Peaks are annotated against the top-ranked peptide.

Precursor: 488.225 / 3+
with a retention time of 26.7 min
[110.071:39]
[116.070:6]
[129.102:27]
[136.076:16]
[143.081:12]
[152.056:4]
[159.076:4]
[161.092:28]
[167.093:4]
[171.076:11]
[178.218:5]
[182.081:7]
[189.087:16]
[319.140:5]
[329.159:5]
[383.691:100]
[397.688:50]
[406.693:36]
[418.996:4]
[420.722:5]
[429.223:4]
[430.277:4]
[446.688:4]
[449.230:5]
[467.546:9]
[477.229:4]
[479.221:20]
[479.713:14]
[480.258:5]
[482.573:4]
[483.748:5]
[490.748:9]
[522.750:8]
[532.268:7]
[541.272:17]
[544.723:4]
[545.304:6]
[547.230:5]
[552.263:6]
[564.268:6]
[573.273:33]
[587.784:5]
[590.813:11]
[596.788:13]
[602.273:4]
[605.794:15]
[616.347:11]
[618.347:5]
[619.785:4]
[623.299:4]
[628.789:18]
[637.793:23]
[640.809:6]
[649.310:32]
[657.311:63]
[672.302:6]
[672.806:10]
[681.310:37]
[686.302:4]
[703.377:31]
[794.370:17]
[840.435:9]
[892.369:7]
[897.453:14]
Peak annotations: 161.092 = y2, 430.277 = y4, 545.304 = y5, 616.347 = y6, 703.377 = y7, 840.435 = y8, 420.722 = y8^2, 897.453 = y9, 449.230 = y9^2, 522.750 = y10^2, 573.273 = y11^2, 637.793 = y12^2, 681.310 = y13^2, 189.087 = b2, 143.081 = y2-H2O, 490.748 = y10-CH4SO^2, 541.272 = y11-CH4SO^2, 564.268 = y11-H2O^2, 605.794 = y12-CH4SO^2, 628.789 = y12-H2O^2, 649.310 = y13-CH4SO^2, 672.302 = y13-H2O^2, 171.076 = b2-H2O, 110.071 = immonium H
Possible identities:
1) TSETM[Oxidation]GHSADRLAA [confident, 99%]
Mods: oxidation on M5
Elemental formula: C57H95N19O24S
Monoisotopic mass: 1461.6518 Da
Intensity explained: 43%
Organism: Homo sapiens
Precursor neutral mass: 1461.653 Da
Residues the ladder does not order: R11-L12

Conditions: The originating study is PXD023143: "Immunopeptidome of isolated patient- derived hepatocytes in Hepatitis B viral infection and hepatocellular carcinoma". Sample species: Homo sapiens. Sample conditions: extract: HLA-I bound peptides (immunoprecipitation). Protease digestion: not performed. The peptide ions were fragmented by HCD; the mass spectrometer was Orbitrap Fusion Lumos.